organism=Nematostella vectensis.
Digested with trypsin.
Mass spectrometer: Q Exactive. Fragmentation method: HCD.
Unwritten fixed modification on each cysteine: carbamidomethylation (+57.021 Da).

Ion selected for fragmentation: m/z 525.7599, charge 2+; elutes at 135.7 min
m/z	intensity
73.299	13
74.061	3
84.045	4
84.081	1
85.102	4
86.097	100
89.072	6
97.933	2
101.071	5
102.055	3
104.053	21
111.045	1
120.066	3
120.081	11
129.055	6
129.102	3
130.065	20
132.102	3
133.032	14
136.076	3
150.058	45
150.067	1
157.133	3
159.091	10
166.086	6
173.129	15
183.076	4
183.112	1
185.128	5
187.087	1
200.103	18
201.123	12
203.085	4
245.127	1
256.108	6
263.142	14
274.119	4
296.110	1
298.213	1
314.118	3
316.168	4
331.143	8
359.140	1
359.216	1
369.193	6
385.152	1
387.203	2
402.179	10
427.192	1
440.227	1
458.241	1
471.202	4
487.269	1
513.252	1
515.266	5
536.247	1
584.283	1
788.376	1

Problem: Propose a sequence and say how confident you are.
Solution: AQMAIWSIM, high, 99%

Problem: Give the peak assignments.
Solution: 150.058 is y1+, 263.142 is y2+, 200.103 is b2+, 331.143 is b3+, 402.179 is b4+, 515.266 is b5+, 788.376 is b7+, 183.076 is b2-NH3+, 314.118 is b3-NH3+, 385.152 is b4-NH3+, 487.269 is a5+, 157.133 is internal-AI-CO, 173.129 is internal-SI-CO, 183.112 is internal-SI-H2O, 185.128 is internal-AI, 201.123 is internal-SI, 203.085 is internal-MA, 256.108 is internal-WS-H2O, 274.119 is internal-WS, 316.168 is internal-MAI, 369.193 is internal-IWS-H2O, 387.203 is internal-IWS, 458.241 is internal-AIWS, 84.045 is Q-NH3 immonium, 86.097 is L/I immonium, 101.071 is Q immonium, 104.053 is M immonium, 159.091 is W immonium